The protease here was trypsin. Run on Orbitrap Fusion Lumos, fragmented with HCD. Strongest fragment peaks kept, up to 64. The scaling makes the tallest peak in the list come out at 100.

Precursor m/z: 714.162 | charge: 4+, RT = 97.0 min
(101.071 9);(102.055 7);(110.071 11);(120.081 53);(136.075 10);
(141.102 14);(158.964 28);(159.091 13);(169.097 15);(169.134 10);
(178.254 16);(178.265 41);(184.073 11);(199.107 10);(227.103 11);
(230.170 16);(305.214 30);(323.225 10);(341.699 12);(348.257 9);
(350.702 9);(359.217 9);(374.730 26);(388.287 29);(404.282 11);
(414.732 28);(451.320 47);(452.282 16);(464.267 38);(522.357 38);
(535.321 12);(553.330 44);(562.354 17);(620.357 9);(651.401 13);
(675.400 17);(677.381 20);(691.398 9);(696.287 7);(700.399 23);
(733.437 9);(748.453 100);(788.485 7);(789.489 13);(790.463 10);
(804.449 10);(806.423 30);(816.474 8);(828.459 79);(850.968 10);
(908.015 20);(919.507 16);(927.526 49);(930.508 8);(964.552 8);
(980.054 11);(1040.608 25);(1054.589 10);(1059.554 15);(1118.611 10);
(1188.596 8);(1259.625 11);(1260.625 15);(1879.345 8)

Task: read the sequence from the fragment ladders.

The precursor sits at m/z 714.162 with charge 4+, so the neutral mass is 2852.619 Da.

y series (read from the C-terminus; start 19.018, water plus a proton):
y1 451.320: +432.302 = K(+304.21)
y2 522.357: +71.037 = A
y3 651.401: +129.044 = E
y4 748.453: +97.052 = P
Difference between MH+ and the last y ion: 2105.17 = an unread stretch

b series | from N-terminus | start H+ (1.007):
b1 452.282: +451.275 = F with the terminal +304.21
b2 553.330: +101.048 = T
b3 700.399: +147.069 = F
b4 828.459: +128.060 = Q
b5 927.526: +99.067 = V
b6 1040.608: +113.082 = L/I

The complement of y 748.453 lies 1065.57 from b 1040.608: an unread stretch

These singly charged ions give only part of the sequence: [TMTpro]-FTFQVL(1065.57 Da)PEAK[TMTpro]. I and L are not distinguished.

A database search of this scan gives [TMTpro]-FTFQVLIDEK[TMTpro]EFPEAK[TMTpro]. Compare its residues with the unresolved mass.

IDEK[TMTpro]EF accounts for the 1065.57 gap (calc. 1065.567).
The peptide's calculated mass is 2852.615 Da.

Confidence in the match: 0.99
Peak assignments:
y4 748.453
b4 828.459
imm F 120.081
b5 927.526
y1 451.320
b2 553.330
y2 522.357
cleaved tag 305.214
int DEK[TMTpro]E 806.423
y4^2+ 374.730
b6 1040.608
b3 700.399
int DEK[TMTpro] 677.381
int EK[TMTpro] 562.354
b1 452.282
y3 651.401
b2-18 535.321
int PE 227.103
b11^2+ 980.054
int IDEK[TMTpro] 790.463
int PE-28 199.107
y9^2+ 850.968
imm Q 101.071
int EK[TMTpro]E 691.398
imm E 102.055